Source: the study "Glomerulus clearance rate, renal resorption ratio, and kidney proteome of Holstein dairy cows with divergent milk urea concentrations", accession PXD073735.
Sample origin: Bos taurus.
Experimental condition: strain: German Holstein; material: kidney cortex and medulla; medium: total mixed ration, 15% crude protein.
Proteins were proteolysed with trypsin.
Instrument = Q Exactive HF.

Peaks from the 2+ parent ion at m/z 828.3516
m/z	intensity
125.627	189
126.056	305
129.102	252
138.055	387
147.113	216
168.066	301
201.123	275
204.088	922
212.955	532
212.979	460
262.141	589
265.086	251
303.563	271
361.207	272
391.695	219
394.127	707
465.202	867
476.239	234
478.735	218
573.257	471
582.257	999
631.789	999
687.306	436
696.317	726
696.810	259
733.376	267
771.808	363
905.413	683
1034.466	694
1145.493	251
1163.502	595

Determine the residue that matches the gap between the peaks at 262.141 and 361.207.
The residue mass of valine (V) is 99.068, which matches the gap of 99.066.

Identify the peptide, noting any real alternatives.
LC(+47.98)EVEEGDKEDVDK (0.90)

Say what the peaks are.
{"y10^2": 582.257, "y11^2": 631.789, "y12^2": 696.317, "b3": 394.127, "y9": 1034.466, "y8": 905.413, "y10": 1163.502, "y2": 262.141, "y10-H2O^2": 573.257, "y12-H2O^2": 687.306, "y13^2": 771.808, "y3": 361.207, "y6": 733.376, "y1-H2O": 129.102, "y10-H2O": 1145.493, "b2": 265.086, "y4": 476.239, "y1": 147.113}

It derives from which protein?
Aldehyde dehydrogenase 1A1 (ALDH1A1, P48644), residues 49 to 62.